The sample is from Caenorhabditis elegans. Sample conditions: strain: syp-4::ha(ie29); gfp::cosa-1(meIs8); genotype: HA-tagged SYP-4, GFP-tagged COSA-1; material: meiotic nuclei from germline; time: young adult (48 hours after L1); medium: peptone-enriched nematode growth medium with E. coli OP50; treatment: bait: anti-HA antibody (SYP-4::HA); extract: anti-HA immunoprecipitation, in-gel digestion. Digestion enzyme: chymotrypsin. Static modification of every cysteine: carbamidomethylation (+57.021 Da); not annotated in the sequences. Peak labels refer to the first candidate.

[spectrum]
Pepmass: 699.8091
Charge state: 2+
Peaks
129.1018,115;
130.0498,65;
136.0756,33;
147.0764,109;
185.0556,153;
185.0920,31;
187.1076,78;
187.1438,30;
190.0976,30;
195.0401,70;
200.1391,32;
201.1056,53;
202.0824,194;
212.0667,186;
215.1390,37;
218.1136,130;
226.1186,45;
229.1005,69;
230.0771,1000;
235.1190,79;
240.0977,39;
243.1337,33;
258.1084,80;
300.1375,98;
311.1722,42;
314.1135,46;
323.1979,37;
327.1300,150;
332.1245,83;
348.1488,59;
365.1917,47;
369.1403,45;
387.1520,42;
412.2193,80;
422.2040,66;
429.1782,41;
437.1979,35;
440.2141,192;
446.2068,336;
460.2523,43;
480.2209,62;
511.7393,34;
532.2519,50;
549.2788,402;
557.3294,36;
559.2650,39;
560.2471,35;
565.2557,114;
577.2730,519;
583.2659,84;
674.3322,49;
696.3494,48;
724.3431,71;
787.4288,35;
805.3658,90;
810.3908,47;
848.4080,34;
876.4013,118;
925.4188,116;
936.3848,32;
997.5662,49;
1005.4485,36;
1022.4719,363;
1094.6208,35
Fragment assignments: {"y1": 147.0764, "y2": 218.1136, "y4": 446.2068, "y5": 583.2659, "y6": 696.3494, "y7": 810.3908, "y8": 925.4188, "y9": 1022.4719, "y9++": 511.7393, "b2": 230.0771, "y1-NH3": 130.0498, "y3-NH3": 332.1245, "y4-NH3": 429.1782, "y9-NH3": 1005.4485, "b2-H2O": 212.0667, "b8-NH3": 936.3848, "a2": 202.0824, "int PM-CO": 201.1056, "int PM": 229.1005, "int HP": 235.1190, "int PMA": 300.1375, "int PDN": 327.1300, "int NLH": 365.1917, "int HPMA": 437.1979, "int PDNL": 440.2141, "int DNLH": 480.2209, "int PDNLH": 577.2730}
Candidate sequences:
1. DNFPDNLHPMAQ: 0.99
Mods: none
Molecular formula: C60H87N17O20S
Monoisotopic mass: 1397.6034 Da
Mass error: +0.2 ppm
Cleavages seen: 9 of 11
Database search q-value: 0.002
Species: Caenorhabditis elegans
Residues whose order the peaks leave open: D1-N2, P9-M10